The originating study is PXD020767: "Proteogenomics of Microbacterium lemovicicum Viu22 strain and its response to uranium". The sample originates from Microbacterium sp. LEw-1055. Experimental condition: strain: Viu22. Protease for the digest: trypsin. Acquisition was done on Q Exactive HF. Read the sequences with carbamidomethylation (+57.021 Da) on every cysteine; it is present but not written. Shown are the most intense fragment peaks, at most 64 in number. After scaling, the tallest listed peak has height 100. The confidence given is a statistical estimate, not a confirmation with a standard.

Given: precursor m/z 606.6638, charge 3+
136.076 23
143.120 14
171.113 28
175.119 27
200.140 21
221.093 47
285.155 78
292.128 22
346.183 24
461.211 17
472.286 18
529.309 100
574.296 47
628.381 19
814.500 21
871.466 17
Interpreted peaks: 136.08 [Y immonium], 175.12 [y1], 221.09 [b2], 285.16 [internal QVG], 292.13 [b3], 472.29 [y4], 529.31 [y5], 628.38 [y6], 871.47 [y8]
Top hit: YGAIALASSLDQVGPVTR (confidence 90%)
PTMs: none | Explained intensity: 67% | Bond coverage: 7 of 17 | From protein: Glutamyl-tRNA(Gln) amidotransferase subunit A (gatA, A0A2T7WQ65) | Protein positions: 201-218 | Order not shown by the fragments: Y1-G2, I4-L10, D11-Q12, P15-T17